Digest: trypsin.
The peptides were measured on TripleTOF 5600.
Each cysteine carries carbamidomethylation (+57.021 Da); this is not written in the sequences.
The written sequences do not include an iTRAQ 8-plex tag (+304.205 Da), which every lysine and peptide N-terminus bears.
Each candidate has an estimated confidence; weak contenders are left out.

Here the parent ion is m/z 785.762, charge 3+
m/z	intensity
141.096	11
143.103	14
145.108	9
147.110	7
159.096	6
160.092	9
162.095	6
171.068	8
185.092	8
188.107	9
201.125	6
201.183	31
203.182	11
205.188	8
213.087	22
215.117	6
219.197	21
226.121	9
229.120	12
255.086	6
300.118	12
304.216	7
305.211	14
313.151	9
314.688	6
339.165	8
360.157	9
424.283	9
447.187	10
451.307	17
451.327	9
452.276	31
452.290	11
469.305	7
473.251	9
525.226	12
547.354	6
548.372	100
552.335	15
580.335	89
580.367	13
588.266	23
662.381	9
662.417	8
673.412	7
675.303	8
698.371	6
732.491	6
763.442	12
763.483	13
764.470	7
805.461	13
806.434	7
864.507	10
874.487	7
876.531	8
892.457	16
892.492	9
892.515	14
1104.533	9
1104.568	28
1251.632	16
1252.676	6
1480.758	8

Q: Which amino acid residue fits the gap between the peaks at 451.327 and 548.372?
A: A residue mass of 97.053, that of proline (P), matches the observed gap of 97.045.

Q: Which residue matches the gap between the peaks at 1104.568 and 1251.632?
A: The peaks are 147.064 apart, matching phenylalanine (F) with residue mass 147.068.

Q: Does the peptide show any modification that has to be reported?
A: None.

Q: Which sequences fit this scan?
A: FQPQSPDFLDITNPK 0.99

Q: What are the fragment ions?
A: y(1) 451.327; y(2) 548.372; y(3) 662.417; y(5) 876.531; b(1) 452.276; b(2) 580.335; b(4) 805.461; b(5) 892.492; b(7) 1104.568; b(8) 1251.632; b(5)-18 874.487; a(1) 424.283; a(2) 552.335; int. SPD 300.118; int. PQS 313.151; int. PDF 360.157; int. SPDF 447.187; int. PDFLD 588.266

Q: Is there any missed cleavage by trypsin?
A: The peptide contains none.

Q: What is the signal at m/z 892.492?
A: What appears at m/z 892.492 is b(5), namely the first 5 residues (FQPQS), charge 1+.